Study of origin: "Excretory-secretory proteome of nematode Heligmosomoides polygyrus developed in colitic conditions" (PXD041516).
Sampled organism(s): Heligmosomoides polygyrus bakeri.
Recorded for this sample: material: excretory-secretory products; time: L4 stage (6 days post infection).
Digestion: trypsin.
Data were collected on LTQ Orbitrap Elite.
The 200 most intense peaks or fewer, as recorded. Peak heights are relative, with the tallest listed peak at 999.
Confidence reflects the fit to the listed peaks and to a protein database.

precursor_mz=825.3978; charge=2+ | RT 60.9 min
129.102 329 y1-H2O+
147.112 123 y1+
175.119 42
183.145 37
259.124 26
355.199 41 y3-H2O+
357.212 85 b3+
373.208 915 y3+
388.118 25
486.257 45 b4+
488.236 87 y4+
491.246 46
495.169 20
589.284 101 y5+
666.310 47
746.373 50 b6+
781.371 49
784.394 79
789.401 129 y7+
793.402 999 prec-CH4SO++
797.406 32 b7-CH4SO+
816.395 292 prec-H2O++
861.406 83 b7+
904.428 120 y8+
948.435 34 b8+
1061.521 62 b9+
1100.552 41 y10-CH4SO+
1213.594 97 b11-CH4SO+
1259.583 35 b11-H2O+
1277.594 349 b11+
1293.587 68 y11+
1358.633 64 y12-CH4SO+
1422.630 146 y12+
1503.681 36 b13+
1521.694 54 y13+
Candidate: KVEEM[+15.9949]IDSITDPEK (99%)
PTMs: oxidation on M5; Formula: C69H116N16O28S; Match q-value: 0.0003; Protein match: F-BAR domain-containing protein (HPBE_LOCUS9834, A0A3P7ZEG5); Protein positions: 641-654